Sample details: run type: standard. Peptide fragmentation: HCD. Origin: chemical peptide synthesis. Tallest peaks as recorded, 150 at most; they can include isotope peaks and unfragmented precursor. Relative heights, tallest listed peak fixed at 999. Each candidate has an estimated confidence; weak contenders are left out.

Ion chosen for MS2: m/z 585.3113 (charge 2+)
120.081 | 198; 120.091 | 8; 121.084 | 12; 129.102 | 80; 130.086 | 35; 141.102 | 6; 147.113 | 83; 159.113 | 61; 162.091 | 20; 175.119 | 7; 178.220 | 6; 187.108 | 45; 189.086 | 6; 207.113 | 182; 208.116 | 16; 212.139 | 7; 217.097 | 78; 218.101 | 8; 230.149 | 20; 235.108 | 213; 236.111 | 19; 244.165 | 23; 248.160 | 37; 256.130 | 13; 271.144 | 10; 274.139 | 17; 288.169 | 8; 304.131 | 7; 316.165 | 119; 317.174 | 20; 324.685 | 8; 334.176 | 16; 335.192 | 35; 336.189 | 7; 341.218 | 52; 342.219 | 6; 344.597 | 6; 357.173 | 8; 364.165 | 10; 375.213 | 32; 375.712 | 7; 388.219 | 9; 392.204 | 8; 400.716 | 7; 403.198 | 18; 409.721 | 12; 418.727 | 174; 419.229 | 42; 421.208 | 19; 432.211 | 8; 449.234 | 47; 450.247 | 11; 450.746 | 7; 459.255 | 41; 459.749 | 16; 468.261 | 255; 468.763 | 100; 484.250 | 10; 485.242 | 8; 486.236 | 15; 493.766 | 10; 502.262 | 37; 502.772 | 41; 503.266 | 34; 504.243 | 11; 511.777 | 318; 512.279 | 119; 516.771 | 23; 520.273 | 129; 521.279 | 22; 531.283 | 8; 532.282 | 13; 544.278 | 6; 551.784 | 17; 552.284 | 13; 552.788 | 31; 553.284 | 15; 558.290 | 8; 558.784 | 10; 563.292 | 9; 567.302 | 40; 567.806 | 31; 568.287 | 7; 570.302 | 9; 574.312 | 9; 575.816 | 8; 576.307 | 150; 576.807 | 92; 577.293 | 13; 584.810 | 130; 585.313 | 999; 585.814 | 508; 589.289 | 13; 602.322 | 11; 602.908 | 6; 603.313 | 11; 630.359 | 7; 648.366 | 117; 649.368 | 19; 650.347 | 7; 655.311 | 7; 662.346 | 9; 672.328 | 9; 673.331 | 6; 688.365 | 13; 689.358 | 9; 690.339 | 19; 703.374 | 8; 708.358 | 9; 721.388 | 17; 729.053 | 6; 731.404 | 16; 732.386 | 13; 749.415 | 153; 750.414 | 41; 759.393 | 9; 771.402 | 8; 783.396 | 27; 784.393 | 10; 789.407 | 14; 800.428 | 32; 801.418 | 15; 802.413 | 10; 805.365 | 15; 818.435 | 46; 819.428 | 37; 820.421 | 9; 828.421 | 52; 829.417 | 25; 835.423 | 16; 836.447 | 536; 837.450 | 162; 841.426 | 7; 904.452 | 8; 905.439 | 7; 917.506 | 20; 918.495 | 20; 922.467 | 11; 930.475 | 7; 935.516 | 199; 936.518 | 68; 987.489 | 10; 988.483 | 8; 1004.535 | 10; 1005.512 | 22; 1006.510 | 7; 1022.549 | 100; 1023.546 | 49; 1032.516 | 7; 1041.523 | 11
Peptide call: FSVSTKANSTK
Estimated probability: 99%
Theoretical neutral mass: 1168.6088 Da; Explained intensity: 84%; Neutral mass: 1168.608 Da; Order taken from the database: none
Peak annotations: 147.113 y1; 248.160 y2; 335.192 y3; 449.234 y4; 520.273 y5; 648.366 y6; 324.685 y6++; 749.415 y7; 375.213 y7++; 836.447 y8; 418.727 y8++; 935.516 y9; 468.261 y9++; 1022.549 y10; 511.777 y10++; 235.108 b2; 334.176 b3; 421.208 b4; 650.347 b6; 721.388 b7; 835.423 b8; 922.467 b9; 129.102 y1-H2O; 130.086 y1-NH3; 230.149 y2-H2O; 432.211 y4-NH3; 502.262 y5-H2O; 630.359 y6-H2O; 731.404 y7-H2O; 732.386 y7-NH3; 818.435 y8-H2O; 819.428 y8-NH3; 409.721 y8-H2O++; 917.506 y9-H2O; 918.495 y9-NH3; 459.255 y9-H2O++; 459.749 y9-NH3++; 1004.535 y10-H2O; 502.772 y10-H2O++; 217.097 b2-H2O; 316.165 b3-H2O; 403.198 b4-H2O; 504.243 b5-H2O; 703.374 b7-H2O; 904.452 b9-H2O; 905.439 b9-NH3; 207.113 a2; 576.307 precursor-H2O++; 585.313 precursor++; 159.113 internal SV-CO; 187.108 internal SV; 189.086 internal ST; 256.130 internal SVS-H2O; 274.139 internal SVS; 388.219 internal STKA; 120.081 F immonium; 121.084 F immonium M+1; 208.116 a2 M+1; 218.101 b2-H2O M+1; 236.111 b2 M+1; 375.712 y7++ M+1; 419.229 y8++ M+1; 468.763 y9++ M+1; 512.279 y10++ M+1; 521.279 y5 M+1; 576.807 precursor-H2O++ M+1; 585.814 precursor++ M+1; 649.368 y6 M+1; 750.414 y7 M+1; 837.450 y8 M+1; 936.518 y9 M+1; 1023.546 y10 M+1